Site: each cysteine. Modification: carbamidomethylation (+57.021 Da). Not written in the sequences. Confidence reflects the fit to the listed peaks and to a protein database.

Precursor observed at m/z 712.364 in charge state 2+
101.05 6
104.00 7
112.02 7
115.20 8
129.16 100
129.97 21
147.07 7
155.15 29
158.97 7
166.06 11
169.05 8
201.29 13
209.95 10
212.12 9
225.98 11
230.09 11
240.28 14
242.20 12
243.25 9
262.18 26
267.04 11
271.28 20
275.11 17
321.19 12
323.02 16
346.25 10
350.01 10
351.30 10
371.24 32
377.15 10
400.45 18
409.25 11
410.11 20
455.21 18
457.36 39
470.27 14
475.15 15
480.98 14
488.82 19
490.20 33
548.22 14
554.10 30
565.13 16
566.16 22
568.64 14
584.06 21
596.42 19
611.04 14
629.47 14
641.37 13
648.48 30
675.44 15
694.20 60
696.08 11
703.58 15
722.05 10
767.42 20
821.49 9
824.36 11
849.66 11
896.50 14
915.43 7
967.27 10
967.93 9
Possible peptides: {"KAAWAEYEAEKK": "very strong, 99%"}
Calculated mass: 1422.7143 Da
Intensity explained: 25%
Order not shown by the fragments: Y7-E10
Interpreted peaks:
* 101.05 = a1
* 129.16 = y1-H2O
* 147.07 = y1
* 158.97 = imm(W)
* 271.28 = b3
* 275.11 = y2
* 457.36 = b4
* 648.48 = y11^2
* 703.58 = parent-H2O^2
* 767.42 = y6
* 896.50 = y7

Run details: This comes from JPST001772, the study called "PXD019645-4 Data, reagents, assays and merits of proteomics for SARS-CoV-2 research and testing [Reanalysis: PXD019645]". The peptides come from proteins digested with trypsin. Instrument: Orbitrap Fusion Lumos. MS2 resolution: low (0.5 m/z tolerance).